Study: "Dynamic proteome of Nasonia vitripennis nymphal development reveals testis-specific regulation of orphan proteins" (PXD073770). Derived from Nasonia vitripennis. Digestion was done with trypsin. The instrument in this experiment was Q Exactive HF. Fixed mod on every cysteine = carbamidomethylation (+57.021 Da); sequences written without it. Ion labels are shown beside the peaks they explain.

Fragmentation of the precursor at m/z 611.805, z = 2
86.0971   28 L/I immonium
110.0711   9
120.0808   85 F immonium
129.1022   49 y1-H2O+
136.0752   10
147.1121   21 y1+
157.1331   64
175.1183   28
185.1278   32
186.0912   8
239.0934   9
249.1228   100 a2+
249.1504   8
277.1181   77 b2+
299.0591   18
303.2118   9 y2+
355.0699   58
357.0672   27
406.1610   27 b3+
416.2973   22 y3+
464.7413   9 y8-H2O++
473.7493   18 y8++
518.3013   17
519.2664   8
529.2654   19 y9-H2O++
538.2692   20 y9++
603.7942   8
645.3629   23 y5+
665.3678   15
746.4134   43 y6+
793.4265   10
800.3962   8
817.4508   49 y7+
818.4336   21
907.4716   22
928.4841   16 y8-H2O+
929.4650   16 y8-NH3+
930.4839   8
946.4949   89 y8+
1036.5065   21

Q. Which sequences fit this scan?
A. FEEATNDLRK (99%)
Further peaks fit a co-eluting peptide: ALENQFNTKR, 2+, precursor 610.82. Ions: 175.1183 -> y1+, 185.1278 -> b2+, 518.3013 -> y4+, 665.3678 -> y5+, 793.4265 -> y6+, 907.4716 -> y7+